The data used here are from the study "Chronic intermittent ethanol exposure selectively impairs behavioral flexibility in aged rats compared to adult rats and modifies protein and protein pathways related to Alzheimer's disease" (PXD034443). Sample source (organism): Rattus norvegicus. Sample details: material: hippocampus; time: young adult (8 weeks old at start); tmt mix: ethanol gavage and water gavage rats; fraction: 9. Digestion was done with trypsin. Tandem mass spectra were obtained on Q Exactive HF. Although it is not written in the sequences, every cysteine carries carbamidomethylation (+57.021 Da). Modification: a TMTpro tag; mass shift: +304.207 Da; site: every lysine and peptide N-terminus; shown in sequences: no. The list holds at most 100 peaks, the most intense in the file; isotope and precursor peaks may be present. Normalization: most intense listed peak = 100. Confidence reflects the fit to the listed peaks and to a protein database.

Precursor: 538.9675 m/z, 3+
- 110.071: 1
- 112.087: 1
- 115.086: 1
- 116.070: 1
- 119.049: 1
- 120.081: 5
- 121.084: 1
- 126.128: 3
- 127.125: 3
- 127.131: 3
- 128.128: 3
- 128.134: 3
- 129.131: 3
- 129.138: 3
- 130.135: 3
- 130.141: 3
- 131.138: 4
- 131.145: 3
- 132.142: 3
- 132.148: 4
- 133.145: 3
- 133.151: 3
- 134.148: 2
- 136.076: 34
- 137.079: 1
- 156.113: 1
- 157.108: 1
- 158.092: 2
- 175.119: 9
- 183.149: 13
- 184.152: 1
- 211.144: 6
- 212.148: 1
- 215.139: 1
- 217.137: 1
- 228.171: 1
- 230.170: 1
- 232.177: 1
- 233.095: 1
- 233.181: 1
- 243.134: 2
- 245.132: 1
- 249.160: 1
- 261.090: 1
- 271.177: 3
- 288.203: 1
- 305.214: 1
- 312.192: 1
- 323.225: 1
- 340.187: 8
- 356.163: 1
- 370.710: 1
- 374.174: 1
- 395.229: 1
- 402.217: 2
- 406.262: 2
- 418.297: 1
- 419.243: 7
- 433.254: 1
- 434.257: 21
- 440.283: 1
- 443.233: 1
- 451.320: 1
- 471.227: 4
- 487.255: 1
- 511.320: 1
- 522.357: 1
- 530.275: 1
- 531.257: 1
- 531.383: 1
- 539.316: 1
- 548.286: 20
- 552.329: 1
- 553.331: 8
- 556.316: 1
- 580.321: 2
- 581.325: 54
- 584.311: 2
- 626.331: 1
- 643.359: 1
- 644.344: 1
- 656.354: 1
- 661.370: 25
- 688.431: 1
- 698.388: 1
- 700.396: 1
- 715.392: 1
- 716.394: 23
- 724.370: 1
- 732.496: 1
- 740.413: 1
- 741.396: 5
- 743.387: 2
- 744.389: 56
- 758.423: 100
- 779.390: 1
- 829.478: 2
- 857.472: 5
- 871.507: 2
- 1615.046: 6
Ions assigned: 175.119 -> y1+; 288.203 -> y2+; 419.243 -> y3+; 548.286 -> y4+; 661.370 -> y5+; 758.423 -> y6+; 871.507 -> y7+; 434.257 -> b1+; 581.325 -> b2+; 744.389 -> b3+; 857.472 -> b4+; 157.108 -> y1-H2O+; 158.092 -> y1-NH3+; 271.177 -> y2-NH3+; 402.217 -> y3-NH3+; 530.275 -> y4-H2O+; 531.257 -> y4-NH3+; 643.359 -> y5-H2O+; 644.344 -> y5-NH3+; 740.413 -> y6-H2O+; 741.396 -> y6-NH3+; 370.710 -> y6-H2O++; 406.262 -> a1+; 553.331 -> a2+; 716.394 -> a3+; 829.478 -> a4+; 183.149 -> internal-IP-CO; 211.144 -> internal-IP; 215.139 -> internal-LE-CO; 217.137 -> internal-ML-CO; 233.095 -> internal-EM-CO; 243.134 -> internal-LE; 245.132 -> internal-ML; 261.090 -> internal-EM; 340.187 -> internal-PLE; 356.163 -> internal-LEM-H2O; 374.174 -> internal-LEM; 471.227 -> internal-PLEM; 487.255 -> internal-LEML; 584.311 -> internal-PLEML; 112.087 -> imm. R-NH3; 120.081 -> imm. F; 136.076 -> imm. Y; 305.214 -> intact tag; 126.128 -> reporter ion; 127.125 -> reporter ion; 127.131 -> reporter ion; 128.128 -> reporter ion; 128.134 -> reporter ion; 129.131 -> reporter ion; 129.138 -> reporter ion; 130.135 -> reporter ion; 130.141 -> reporter ion; 131.138 -> reporter ion; 131.145 -> reporter ion; 132.142 -> reporter ion; 132.148 -> reporter ion; 133.145 -> reporter ion; 133.151 -> reporter ion; 134.148 -> reporter ion; 121.084 -> imm. F isotope; 137.079 -> imm. Y isotope; 184.152 -> internal-IP-CO isotope; 212.148 -> internal-IP isotope
Proposed peptide: EFYIPLEMLR (prob. 0.99)
Modified residues: only the fixed ones | Formula: C70[13C]7H120N14[15N]2O19S | Theoretical neutral mass: 1613.8812 Da | Protein: Phosphatidylinositol 4-kinase alpha (Pi4ka, O08662) | Neutral mass: 1613.881 Da